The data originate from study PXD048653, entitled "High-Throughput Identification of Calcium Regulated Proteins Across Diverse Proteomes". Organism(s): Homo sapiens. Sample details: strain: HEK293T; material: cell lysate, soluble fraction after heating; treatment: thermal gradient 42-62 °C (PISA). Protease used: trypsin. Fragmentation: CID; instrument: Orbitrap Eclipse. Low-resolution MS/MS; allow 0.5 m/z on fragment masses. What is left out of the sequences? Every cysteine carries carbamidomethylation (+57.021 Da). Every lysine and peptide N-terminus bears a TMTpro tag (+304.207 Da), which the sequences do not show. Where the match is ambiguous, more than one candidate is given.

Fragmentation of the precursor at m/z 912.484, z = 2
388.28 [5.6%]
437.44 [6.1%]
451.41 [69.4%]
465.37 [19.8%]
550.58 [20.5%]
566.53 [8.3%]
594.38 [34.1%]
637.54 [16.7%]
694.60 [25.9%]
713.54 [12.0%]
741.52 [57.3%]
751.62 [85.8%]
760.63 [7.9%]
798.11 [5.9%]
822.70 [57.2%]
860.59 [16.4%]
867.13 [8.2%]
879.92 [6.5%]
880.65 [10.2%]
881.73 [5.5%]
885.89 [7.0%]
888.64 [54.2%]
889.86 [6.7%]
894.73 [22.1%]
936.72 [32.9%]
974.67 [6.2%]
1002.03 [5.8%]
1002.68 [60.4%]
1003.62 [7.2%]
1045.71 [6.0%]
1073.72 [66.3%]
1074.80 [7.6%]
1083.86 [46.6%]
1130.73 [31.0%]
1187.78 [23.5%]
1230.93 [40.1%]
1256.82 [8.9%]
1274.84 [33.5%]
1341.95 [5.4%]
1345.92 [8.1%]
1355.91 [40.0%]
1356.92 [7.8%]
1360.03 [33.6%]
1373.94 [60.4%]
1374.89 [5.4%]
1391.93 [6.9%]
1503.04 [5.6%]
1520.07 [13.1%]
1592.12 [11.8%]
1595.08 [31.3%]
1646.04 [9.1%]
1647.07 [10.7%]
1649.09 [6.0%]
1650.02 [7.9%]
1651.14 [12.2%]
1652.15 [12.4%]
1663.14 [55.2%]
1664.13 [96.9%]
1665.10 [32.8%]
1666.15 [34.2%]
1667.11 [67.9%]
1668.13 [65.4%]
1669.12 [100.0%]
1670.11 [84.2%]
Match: CEFFNAGGSVK
ID confidence: almost certain
Lower-ranked matches: none found
Matched intensity: 55%
Bond coverage: 10 of 10
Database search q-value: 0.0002
Fragment matches: a1 at 437.44 | y1 at 451.41 | b1 at 465.37 | y2 at 550.58 | a2 at 566.53 | b2 at 594.38 | y3 at 637.54 | y4 at 694.60 | a3 at 713.54 | b3 at 741.52 | y5 at 751.62 | y6 at 822.70 | a4 at 860.59 | b4 at 888.64 | y7 at 936.72 | a5 at 974.67 | b5 at 1002.68 | b5 13C at 1003.62 | a6 at 1045.71 | b6 at 1073.72 | b6 13C at 1074.80 | y8 at 1083.86 | b7 at 1130.73 | b8 at 1187.78 | y9 at 1230.93 | b9-18 at 1256.82 | b9 at 1274.84 | y10-18 at 1341.95 | a10 at 1345.92 | y10 at 1360.03 | b10 at 1373.94 | b10 13C at 1374.89